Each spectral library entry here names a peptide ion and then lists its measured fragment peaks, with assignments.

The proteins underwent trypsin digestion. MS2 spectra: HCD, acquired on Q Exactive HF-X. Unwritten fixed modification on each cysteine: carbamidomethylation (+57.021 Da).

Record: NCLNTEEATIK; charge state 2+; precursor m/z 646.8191
1) mz:101.07 ab:7
2) mz:102.06 ab:7 [immonium E]
3) mz:115.05 ab:11
4) mz:129.10 ab:26 [y1-H2O]
5) mz:130.09 ab:14 [y1-NH3]
6) mz:132.08 ab:84
7) mz:133.05 ab:7 [immonium C(cam)]
8) mz:136.08 ab:8
9) mz:147.11 ab:32 [y1]
10) mz:158.09 ab:7
11) mz:173.10 ab:9 [int(AT)]
12) mz:175.12 ab:20
13) mz:212.11 ab:7
14) mz:213.09 ab:7
15) mz:230.12 ab:10
16) mz:240.10 ab:8
17) mz:246.13 ab:14
18) mz:247.09 ab:21 [a2]
19) mz:258.06 ab:14 [b2-NH3]
20) mz:258.11 ab:10
21) mz:260.20 ab:24 [y2]
22) mz:275.08 ab:100 [b2]
23) mz:275.18 ab:20
24) mz:279.15 ab:7
25) mz:280.13 ab:7
26) mz:288.21 ab:7
27) mz:295.10 ab:8
28) mz:297.16 ab:20
29) mz:316.16 ab:8
30) mz:343.15 ab:8
31) mz:354.17 ab:18
32) mz:361.25 ab:15 [y3]
33) mz:369.18 ab:11
34) mz:387.19 ab:35
35) mz:388.17 ab:31 [b3]
36) mz:390.21 ab:11
37) mz:432.29 ab:15 [y4]
38) mz:472.29 ab:14
39) mz:498.27 ab:7
40) mz:500.28 ab:10
41) mz:561.33 ab:13 [y5]
42) mz:603.33 ab:9
43) mz:628.38 ab:9
44) mz:629.33 ab:11
45) mz:637.83 ab:7
46) mz:638.33 ab:22
47) mz:640.66 ab:14
48) mz:640.99 ab:13
49) mz:690.38 ab:19 [y6]
50) mz:731.43 ab:9
51) mz:741.35 ab:9
52) mz:748.88 ab:22
53) mz:784.40 ab:16
54) mz:791.42 ab:31 [y7]
55) mz:843.40 ab:7
56) mz:887.46 ab:10 [y8-H2O]
57) mz:888.45 ab:16 [y8-NH3]
58) mz:894.48 ab:15
59) mz:905.47 ab:80 [y8]
60) mz:927.42 ab:8
61) mz:1000.55 ab:7 [y9-H2O]
62) mz:1008.42 ab:8
63) mz:1018.56 ab:64 [y9]
64) mz:1188.57 ab:13
Probability correct: 0.99

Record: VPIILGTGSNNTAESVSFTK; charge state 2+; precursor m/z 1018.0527
1) mz:113.06 ab:16
2) mz:129.10 ab:15 [y1-H2O]
3) mz:147.12 ab:13 [y1]
4) mz:169.14 ab:23 [a2]
5) mz:175.12 ab:14
6) mz:183.15 ab:24
7) mz:197.13 ab:63 [b2]
8) mz:199.18 ab:20
9) mz:211.15 ab:47
10) mz:218.15 ab:13
11) mz:227.18 ab:19
12) mz:229.16 ab:15
13) mz:245.08 ab:16
14) mz:248.16 ab:16 [y2]
15) mz:300.94 ab:14
16) mz:310.22 ab:97 [b3]
17) mz:324.23 ab:83 [int(PII)]
18) mz:333.18 ab:20
19) mz:358.17 ab:49
20) mz:395.24 ab:14 [y3]
21) mz:395.31 ab:42 [a4]
22) mz:423.30 ab:100 [b4]
23) mz:437.32 ab:47 [int(PIIL)]
24) mz:443.26 ab:14
25) mz:446.27 ab:23
26) mz:471.25 ab:34
27) mz:482.27 ab:47 [y4]
28) mz:484.33 ab:18
29) mz:494.34 ab:12 [int(PIILG)]
30) mz:508.39 ab:30 [a5]
31) mz:536.39 ab:41 [b5]
32) mz:547.32 ab:45
33) mz:554.29 ab:31
34) mz:572.31 ab:28
35) mz:593.41 ab:17 [b6]
36) mz:643.31 ab:15
37) mz:661.32 ab:13
38) mz:667.38 ab:14
39) mz:668.37 ab:25 [y6]
40) mz:689.33 ab:24
41) mz:737.48 ab:13
42) mz:772.37 ab:51
43) mz:790.38 ab:61
44) mz:797.42 ab:15 [y7]
45) mz:868.45 ab:15 [y8]
46) mz:947.50 ab:13
47) mz:969.01 ab:14
48) mz:983.84 ab:14
49) mz:984.18 ab:15
50) mz:984.50 ab:13
51) mz:999.55 ab:13
52) mz:1000.53 ab:41
53) mz:1009.04 ab:18 [p-H2O^2]
54) mz:1191.59 ab:12
55) mz:1341.65 ab:29 [y13]
56) mz:1377.66 ab:26
57) mz:1442.70 ab:24 [y14]
58) mz:1476.74 ab:17
59) mz:1477.72 ab:12
60) mz:1499.72 ab:72 [y15]
61) mz:1501.69 ab:13
62) mz:1612.80 ab:36 [y16]
63) mz:1613.79 ab:40 [y16+i]
64) mz:1726.88 ab:12
Probability correct: 0.99

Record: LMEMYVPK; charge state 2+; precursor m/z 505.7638
1) mz:101.11 ab:1 [immonium K]
2) mz:102.06 ab:2 [immonium E]
3) mz:104.05 ab:7 [immonium M]
4) mz:120.08 ab:2
5) mz:124.11 ab:6
6) mz:129.10 ab:10 [y1-H2O]
7) mz:130.09 ab:4 [y1-NH3]
8) mz:131.08 ab:2
9) mz:136.08 ab:11 [immonium Y]
10) mz:138.06 ab:1
11) mz:147.12 ab:9 [y1]
12) mz:169.14 ab:100 [int(VP-CO)]
13) mz:197.13 ab:3 [int(VP)]
14) mz:209.13 ab:1
15) mz:217.14 ab:71 [a2]
16) mz:226.16 ab:13 [y2-H2O]
17) mz:228.11 ab:2
18) mz:233.10 ab:6 [int(ME-CO)]
19) mz:235.15 ab:3 [int(YV-CO)]
20) mz:243.08 ab:1 [int(ME-H2O)]
21) mz:244.17 ab:93 [y2]
22) mz:245.14 ab:14 [b2]
23) mz:261.09 ab:20 [int(ME)]
24) mz:263.14 ab:1 [int(YV)]
25) mz:267.12 ab:2 [int(MY-CO)]
26) mz:275.10 ab:4
27) mz:281.15 ab:1
28) mz:295.11 ab:4 [int(MY)]
29) mz:300.92 ab:1
30) mz:343.24 ab:9 [y3]
31) mz:360.16 ab:1
32) mz:374.18 ab:5 [b3]
33) mz:378.15 ab:2
34) mz:392.14 ab:7 [int(MEM)]
35) mz:392.19 ab:2
36) mz:394.18 ab:3 [int(MYV)]
37) mz:406.15 ab:9 [int(EMY-H2O)]
38) mz:424.16 ab:22 [int(EMY)]
39) mz:477.22 ab:2
40) mz:491.21 ab:1
41) mz:495.23 ab:3
42) mz:523.23 ab:7 [int(EMYV)]
43) mz:527.21 ab:3
44) mz:555.20 ab:8 [int(MEMY)]
45) mz:626.27 ab:2
46) mz:637.35 ab:10 [y5]
47) mz:654.27 ab:3
48) mz:738.42 ab:1
49) mz:748.38 ab:4 [y6-H2O]
50) mz:766.39 ab:34 [y6]
51) mz:897.43 ab:15 [y7]
Probability correct: 0.99

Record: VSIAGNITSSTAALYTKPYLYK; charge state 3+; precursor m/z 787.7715
1) mz:120.08 ab:16
2) mz:129.10 ab:19 [y1-H2O]
3) mz:136.08 ab:15 [immonium Y]
4) mz:147.12 ab:26 [y1]
5) mz:159.11 ab:15 [a2]
6) mz:173.13 ab:21
7) mz:175.12 ab:11
8) mz:185.13 ab:11
9) mz:187.11 ab:32 [b2]
10) mz:201.13 ab:20
11) mz:217.09 ab:32
12) mz:228.14 ab:11
13) mz:232.14 ab:12
14) mz:234.15 ab:16
15) mz:243.11 ab:16 [int(AGN)]
16) mz:272.16 ab:11 [int(SIA)]
17) mz:282.19 ab:55 [b3-H2O]
18) mz:300.20 ab:19 [b3]
19) mz:310.18 ab:20 [y2]
20) mz:328.20 ab:12
21) mz:330.17 ab:100
22) mz:356.20 ab:11 [int(IAGN)]
23) mz:401.25 ab:13
24) mz:429.24 ab:21
25) mz:443.19 ab:15
26) mz:444.20 ab:18
27) mz:542.27 ab:14
28) mz:543.27 ab:21
29) mz:570.79 ab:16
30) mz:577.33 ab:10
31) mz:597.32 ab:12
32) mz:648.36 ab:17
33) mz:659.86 ab:13
34) mz:660.36 ab:24
35) mz:683.39 ab:33 [y5]
36) mz:698.37 ab:21
37) mz:701.39 ab:10
38) mz:702.39 ab:44
39) mz:770.47 ab:14
40) mz:777.41 ab:22
41) mz:778.38 ab:11
42) mz:778.89 ab:17
43) mz:803.44 ab:18 [y14^2]
44) mz:811.47 ab:11 [y6]
45) mz:848.45 ab:74
46) mz:853.97 ab:49 [y15^2]
47) mz:899.45 ab:14
48) mz:900.45 ab:18
49) mz:910.51 ab:15 [y16^2]
50) mz:912.54 ab:17 [y7]
51) mz:947.52 ab:33
52) mz:996.04 ab:33 [y18^2]
53) mz:1012.53 ab:19
54) mz:1013.54 ab:29 [b11-H2O]
55) mz:1031.56 ab:35 [y19^2]
56) mz:1034.55 ab:36
57) mz:1075.60 ab:26 [y8]
58) mz:1131.59 ab:14
59) mz:1148.60 ab:97
60) mz:1188.69 ab:19 [y9]
61) mz:1247.66 ab:27
62) mz:1259.72 ab:22 [y10]
63) mz:1319.72 ab:10
64) mz:1330.77 ab:12 [y11]
Probability correct: 0.99